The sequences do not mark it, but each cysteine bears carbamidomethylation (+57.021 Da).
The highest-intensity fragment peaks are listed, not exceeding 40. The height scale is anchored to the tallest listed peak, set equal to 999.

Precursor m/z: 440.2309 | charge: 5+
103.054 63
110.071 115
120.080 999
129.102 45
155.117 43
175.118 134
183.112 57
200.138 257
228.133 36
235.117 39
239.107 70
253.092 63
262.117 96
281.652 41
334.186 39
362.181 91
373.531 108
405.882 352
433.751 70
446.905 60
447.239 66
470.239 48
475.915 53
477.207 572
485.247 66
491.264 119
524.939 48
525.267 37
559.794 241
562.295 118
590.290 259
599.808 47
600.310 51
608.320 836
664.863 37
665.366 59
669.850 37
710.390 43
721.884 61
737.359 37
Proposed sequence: ELHDLFNLPHDRPYFKR, 0.99
Modified residues: none | Elemental formula: C102H149N29O26 | Precursor error: -2.2 ppm | Share of listed intensity explained: 84% | Source protein: Ufm1-specific protease 2 (UFSP2, Q9NUQ7) | Protein positions: 229-245 | Observed mass: 2196.118 Da
Assignments: 175.118 y1; 710.390 y5; 433.751 y6 2+; 491.264 y7 2+; 559.794 y8 2+; 373.531 y8 3+; 608.320 y9 2+; 405.882 y9 3+; 664.863 y10 2+; 721.884 y11 2+; 362.181 b3-H2O; 477.207 b4-H2O; 239.107 b4-H2O 2+; 590.290 b5-H2O; 737.359 b6-H2O; 200.138 int. NL-CO; 228.133 int. NL; 235.117 int. PH; 253.092 int. HD; 262.117 int. FN; 110.071 imm(H); 120.080 imm(F); 665.366 y10 2+ 13C

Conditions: Species: Homo sapiens. The sample: extract: whole proteome; method: triplex SILAC (light/medium/heavy), basic reversed-phase fractionation, Q Exactive; silac mix: light lenalidomide 1 uM, medium lenalidomide 10 uM, heavy DMSO; fraction: 20. Digestion: trypsin. MS2 fragmentation method: HCD.